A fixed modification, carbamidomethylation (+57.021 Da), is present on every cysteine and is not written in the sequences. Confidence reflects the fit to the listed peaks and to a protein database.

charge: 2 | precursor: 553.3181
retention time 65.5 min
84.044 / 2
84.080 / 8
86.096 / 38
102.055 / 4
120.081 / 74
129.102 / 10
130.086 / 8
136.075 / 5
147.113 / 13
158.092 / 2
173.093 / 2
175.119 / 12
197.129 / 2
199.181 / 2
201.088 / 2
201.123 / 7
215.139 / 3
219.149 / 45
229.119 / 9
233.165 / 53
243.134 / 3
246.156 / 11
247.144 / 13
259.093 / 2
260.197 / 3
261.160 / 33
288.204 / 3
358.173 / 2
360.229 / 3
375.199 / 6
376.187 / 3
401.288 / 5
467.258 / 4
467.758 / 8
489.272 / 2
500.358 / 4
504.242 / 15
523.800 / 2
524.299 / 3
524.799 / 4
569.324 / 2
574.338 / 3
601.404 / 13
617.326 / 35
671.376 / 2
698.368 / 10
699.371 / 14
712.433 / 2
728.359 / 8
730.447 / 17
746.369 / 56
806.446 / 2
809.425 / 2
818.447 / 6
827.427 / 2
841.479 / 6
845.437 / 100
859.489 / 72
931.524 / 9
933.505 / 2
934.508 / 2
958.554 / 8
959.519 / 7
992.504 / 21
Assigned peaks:
  84.044 imm. E-18
  86.096 imm. L/I
  102.055 imm. E
  120.081 imm. F
  158.092 y1-17
  175.119 y1
  219.149 a2
  247.144 b2
  288.204 y2
  358.173 b3-18
  376.187 b3
  401.288 y3
  500.358 y4
  601.404 y5
  712.433 y6-18
  730.447 y6
  841.479 y7-18
  859.489 y7
  931.524 b8
  958.554 y8
Suggested sequence: FVEETVLLR
Chance of being right: 0.99
Runners-up: none
Mods: none
Molecular formula: C51H84N12O15
Error: +3.4 ppm
Intensity explained: 40%
Source protein: ATP-dependent RNA helicase (TGME49_205540, S8GDR3)
Protein positions: 331-339
Observed mass: 1104.622 Da
Order taken from the database: none
Probably mixed in: LFVELEEAR, 2+, precursor 553.30. Ions: y2 246.156, b2 261.160, b3 360.229, y3 375.199, b4 489.272, y4 504.242, y5 617.326, y6 746.369, y7 845.437, y8 992.504

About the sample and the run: Sample source (organism): Toxoplasma gondii ME49. Conditions of this sample: strain: ME49; extract: in-gel tryptic digest. The peptides come from proteins digested with trypsin. Recorded on Orbitrap Eclipse.